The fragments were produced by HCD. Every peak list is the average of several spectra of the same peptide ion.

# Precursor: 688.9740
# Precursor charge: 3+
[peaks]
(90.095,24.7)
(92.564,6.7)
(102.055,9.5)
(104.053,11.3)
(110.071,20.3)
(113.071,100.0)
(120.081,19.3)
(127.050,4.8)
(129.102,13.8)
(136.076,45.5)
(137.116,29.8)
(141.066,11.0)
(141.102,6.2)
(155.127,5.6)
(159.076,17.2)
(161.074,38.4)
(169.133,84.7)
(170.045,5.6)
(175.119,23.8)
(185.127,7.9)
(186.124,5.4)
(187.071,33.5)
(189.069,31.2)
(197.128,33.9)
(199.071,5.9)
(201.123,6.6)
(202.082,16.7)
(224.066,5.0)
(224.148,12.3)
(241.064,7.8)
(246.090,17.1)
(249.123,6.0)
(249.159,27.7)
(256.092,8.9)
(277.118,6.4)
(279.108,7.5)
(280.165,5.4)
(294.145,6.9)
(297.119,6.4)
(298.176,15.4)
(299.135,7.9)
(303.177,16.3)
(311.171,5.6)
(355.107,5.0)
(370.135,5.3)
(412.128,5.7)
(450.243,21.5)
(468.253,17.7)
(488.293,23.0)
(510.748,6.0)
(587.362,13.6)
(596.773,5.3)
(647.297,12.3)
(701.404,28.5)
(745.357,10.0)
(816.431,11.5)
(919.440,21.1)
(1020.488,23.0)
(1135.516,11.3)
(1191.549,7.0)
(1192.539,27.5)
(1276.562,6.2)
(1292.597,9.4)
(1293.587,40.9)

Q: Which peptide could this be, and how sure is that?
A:
#1 GMGESNPVTGN[Deamidated]TC[Carbamidomethyl]DNVKQR (prob. 99%)

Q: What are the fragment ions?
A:
y1	175.12
y2	303.18
y7	919.44
y8	1020.49
y8++	510.75
y9	1135.52
y10	1192.54
y10++	596.77
y11	1293.59
y11++	647.30
y13++	745.36
b2	189.07
b3	246.09
y11-NH3	1276.56
a2	161.07
PVT-H2O internal	280.17
PVT internal	298.18
SNP internal	299.14
NPV internal	311.17
immonium E	102.06
immonium M	104.05

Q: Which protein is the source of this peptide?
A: Outer membrane protein A (ompA, P0A910), residues 299 to 317.

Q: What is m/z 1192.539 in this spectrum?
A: The peak at m/z 1192.539 belongs to y10, i.e. the last 10 residues (GNTCDNVKQR), charge 1+.